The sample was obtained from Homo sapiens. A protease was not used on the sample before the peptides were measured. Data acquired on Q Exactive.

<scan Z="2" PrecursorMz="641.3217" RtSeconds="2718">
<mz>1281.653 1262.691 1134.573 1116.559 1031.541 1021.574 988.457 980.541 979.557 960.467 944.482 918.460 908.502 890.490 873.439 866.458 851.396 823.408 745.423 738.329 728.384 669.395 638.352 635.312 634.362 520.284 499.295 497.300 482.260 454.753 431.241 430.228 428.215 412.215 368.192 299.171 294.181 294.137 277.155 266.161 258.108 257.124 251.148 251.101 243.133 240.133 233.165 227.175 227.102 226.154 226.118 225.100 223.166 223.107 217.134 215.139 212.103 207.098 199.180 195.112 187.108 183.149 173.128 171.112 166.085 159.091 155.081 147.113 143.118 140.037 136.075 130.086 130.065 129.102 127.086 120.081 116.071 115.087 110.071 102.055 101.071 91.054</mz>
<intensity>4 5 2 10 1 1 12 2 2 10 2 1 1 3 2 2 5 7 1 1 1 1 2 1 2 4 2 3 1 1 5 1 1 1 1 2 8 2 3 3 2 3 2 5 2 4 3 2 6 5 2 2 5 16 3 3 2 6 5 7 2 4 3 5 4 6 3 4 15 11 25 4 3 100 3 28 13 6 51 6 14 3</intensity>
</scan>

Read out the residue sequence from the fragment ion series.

Precursor m/z 641.3217, charge 2+, neutral mass 1280.629 Da.

With water plus a proton (19.018) as the starting point, the y ladder from the C-terminus reads:
y1 166.085: +147.067 = F
y2 294.181: +128.096 = K
y3 431.241: +137.060 = H
y 918.460: +487.219 = a stretch of undetermined residues
y 1031.541: +113.081 = L/I
Gap from the last y ion to MH+: 250.10 = a gap, perhaps C + F, or S + Y

b ions read from the N-terminal end; the starting point is a proton (1.007):
b2 251.101: +250.094 = a gap, perhaps C + F, or S + Y
b 635.312: +384.211 = a stretch of undetermined residues
b 738.329: +103.017 = C
b 851.396: +113.067 = L/I
b 988.457: +137.061 = H
b 1116.559: +128.102 = K
Final b -> MH+ less water: 147.07 = F

From b 635.312, y 918.460 and the neutral mass: 271.13 = a gap, perhaps D + R

That gives {250.094}L{271.13}CLHKF; these steps do not settle the rest. L is written for L/I.

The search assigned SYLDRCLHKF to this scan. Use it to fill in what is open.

250.094 = SY (calculated 250.095)
271.13 = DR (calculated 271.128)
Peptide mass: 1280.634 Da (calculated).

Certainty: 98%
Peak assignments:
110.071 Imm-H
120.081 Imm-F
136.075 Imm-Y
166.085 y1
223.107 a2
251.101 b2
277.155 y2-NH3
294.181 y2
431.241 y3
635.312 b5
738.329 b6
823.408 a7
851.396 b7
918.460 y7
960.467 a8
988.457 b8
1031.541 y8
1116.559 b9